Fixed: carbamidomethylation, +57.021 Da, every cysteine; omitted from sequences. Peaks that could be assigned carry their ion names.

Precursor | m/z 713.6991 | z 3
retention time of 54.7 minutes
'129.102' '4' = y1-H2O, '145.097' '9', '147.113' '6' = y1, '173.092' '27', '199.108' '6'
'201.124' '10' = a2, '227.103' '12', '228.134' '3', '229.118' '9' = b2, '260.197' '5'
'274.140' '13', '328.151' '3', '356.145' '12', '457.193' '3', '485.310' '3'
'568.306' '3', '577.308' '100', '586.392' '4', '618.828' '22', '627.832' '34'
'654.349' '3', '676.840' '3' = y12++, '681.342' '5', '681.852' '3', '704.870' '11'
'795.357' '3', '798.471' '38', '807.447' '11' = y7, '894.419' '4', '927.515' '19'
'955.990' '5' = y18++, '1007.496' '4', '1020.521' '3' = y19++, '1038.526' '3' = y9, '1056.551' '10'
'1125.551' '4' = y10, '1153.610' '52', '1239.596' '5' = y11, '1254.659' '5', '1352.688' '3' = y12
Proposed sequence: VEGSSTLLLNSCAPQAQHVK [very likely, 90%]
Formula: C90H151N27O31S; Intensity explained: 13%; Backbone bonds with an ion: 8 of 19; Measured neutral mass: 2138.075 Da
Probably mixed in: TATPEEPDQVVIK, charge 2, m/z 713.87; its peaks: b2 (173.092) | y2 (260.197) | b3 (274.140) | y5 (586.392) | y7 (798.471) | y8 (927.515) | y10 (1153.610) | y11 (1254.659)

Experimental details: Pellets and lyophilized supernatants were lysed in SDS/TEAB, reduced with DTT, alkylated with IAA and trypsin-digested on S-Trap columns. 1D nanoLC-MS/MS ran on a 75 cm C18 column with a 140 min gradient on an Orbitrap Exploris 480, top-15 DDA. The peptides come from proteins digested with trypsin. Instrument: Orbitrap Exploris 480, HCD.